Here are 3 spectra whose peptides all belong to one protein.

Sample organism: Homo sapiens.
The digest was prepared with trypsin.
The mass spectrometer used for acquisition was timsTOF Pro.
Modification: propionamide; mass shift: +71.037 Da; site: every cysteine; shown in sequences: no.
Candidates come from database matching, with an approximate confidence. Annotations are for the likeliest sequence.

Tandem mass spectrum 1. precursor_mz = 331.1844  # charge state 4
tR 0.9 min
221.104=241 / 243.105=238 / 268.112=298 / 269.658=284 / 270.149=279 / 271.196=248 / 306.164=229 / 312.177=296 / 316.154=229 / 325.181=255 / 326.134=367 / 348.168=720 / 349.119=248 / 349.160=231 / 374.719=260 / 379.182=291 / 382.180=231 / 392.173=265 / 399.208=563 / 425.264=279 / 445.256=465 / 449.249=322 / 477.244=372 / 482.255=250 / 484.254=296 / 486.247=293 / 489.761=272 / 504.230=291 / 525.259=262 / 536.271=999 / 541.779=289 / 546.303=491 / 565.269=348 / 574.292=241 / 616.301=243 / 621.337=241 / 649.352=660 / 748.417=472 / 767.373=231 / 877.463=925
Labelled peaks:
- y2, 312.177
- y5++, 325.181
- y6++, 374.719
- y3-NH3, 382.180
- y3, 399.208
- b4, 445.256
- internal PIHE, 477.244
- y4, 536.271
- a5, 546.303
- b5, 574.292
- y5, 649.352
- y6, 748.417
- y7, 877.463
Proposed peptides: {"PPIHEVIHSHR": "very high"}

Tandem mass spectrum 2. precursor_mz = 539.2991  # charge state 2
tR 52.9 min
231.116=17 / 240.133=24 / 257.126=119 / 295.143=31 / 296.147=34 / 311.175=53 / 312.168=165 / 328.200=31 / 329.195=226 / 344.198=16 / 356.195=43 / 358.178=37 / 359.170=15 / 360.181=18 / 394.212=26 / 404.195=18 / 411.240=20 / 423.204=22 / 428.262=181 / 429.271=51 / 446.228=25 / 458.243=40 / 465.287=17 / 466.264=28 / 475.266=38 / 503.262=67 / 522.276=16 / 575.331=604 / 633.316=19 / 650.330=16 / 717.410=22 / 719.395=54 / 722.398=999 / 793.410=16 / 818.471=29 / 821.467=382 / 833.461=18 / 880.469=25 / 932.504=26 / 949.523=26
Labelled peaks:
- b3, 257.126
- internal FF, 295.143
- y3-NH3, 312.168
- a4, 328.200
- y3, 329.195
- internal FVP, 344.198
- b4, 356.195
- internal VFF, 394.212
- y7++, 411.240
- y4, 428.262
- y8++, 475.266
- b5, 503.262
- y5, 575.331
- b6, 650.330
- y6, 722.398
- y7, 821.467
- y8-NH3, 932.504
- y8, 949.523
Proposed peptides: {"AGQVFFVPGR": "very high"}

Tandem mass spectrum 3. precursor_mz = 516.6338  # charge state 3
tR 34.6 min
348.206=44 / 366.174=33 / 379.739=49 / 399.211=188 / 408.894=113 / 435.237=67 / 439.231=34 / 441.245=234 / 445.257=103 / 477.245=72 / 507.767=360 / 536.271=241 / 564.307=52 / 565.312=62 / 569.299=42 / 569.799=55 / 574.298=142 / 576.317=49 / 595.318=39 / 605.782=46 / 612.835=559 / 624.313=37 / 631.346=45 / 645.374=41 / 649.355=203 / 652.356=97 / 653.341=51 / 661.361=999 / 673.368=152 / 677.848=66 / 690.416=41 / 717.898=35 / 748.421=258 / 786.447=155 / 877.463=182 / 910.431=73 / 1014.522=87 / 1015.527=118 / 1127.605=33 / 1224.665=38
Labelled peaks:
- internal PIH, 348.206
- y3, 399.211
- y10+++, 408.894
- y7++, 439.231
- y11+++, 441.245
- internal PPIH, 445.257
- internal PIHE, 477.245
- y8++, 507.767
- y4, 536.271
- y9++, 564.307
- internal PPIHE, 574.298
- internal PIHEV, 576.317
- y10++, 612.835
- y5-H2O, 631.346
- y5, 649.355
- y11-H2O++, 652.356
- y11++, 661.361
- internal PPIHEV, 673.368
- y12++, 717.898
- y6, 748.421
- y7, 877.463
- y8, 1014.522
- y9, 1127.605
- y10, 1224.665
Proposed peptides: {"LLPPIHEVIHSHR": "very high"}

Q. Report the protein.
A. Hyaluronan and proteoglycan link protein 2 (HAPLN2, Q9GZV7).

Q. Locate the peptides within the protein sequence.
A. LLPPIHEVIHSHR (37-49), PPIHEVIHSHR (39-49), AGQVFFVPGR (246-255).

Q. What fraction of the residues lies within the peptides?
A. Sequence coverage: 23/340 residues, 7%.